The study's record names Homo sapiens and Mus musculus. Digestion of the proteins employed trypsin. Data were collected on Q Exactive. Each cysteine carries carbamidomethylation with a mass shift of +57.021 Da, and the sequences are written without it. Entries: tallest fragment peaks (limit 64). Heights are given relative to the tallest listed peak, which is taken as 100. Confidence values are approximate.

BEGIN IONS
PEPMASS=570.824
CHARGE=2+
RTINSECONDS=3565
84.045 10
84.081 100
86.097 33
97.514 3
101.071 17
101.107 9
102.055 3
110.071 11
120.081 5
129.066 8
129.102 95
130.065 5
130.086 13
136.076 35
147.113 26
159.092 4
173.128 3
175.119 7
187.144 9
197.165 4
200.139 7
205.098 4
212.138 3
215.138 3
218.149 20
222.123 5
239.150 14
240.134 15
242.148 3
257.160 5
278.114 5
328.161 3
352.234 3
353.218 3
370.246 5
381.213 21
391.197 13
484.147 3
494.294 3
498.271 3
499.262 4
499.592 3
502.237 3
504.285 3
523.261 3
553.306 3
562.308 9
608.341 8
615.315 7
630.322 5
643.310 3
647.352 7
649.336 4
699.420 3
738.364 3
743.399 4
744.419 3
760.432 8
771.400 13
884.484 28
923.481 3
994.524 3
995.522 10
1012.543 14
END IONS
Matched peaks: {"147.113": "y1 +K", "218.149": "y2 +A", "381.213": "y3 +Y", "494.294": "y4 +I", "608.341": "y5 +N", "771.400": "y6 +Y", "884.484": "y7 +L", "1012.543": "y8 +Q", "257.160": "b2 +KQ", "370.246": "b3 +L", "647.352": "b5 +YN", "760.432": "b6 +I", "994.524": "b8 +YA", "129.102": "y1-H2O", "130.086": "y1-NH3", "200.139": "y2-H2O", "995.522": "y8-NH3", "239.150": "b2-H2O", "240.134": "b2-NH3", "352.234": "b3-H2O", "353.218": "b3-NH3", "630.322": "b5-NH3", "743.399": "b6-NH3", "101.107": "a1", "562.308": "precursor-NH3^2+", "242.148": "internal QL", "278.114": "internal YN", "391.197": "internal LYN", "84.045": "imm Q-NH3", "84.081": "imm K-NH3", "86.097": "imm L/I", "101.071": "imm Q", "136.076": "imm Y"}
Possible sequences:
1. KQLYNIYAK | secure
Modifications: none; Elemental formula: C54H85N13O14; Explained intensity: 81%; Bond coverage: 8 of 8; Observed mass: 1139.633 Da; Order not fixed by the main ion series: none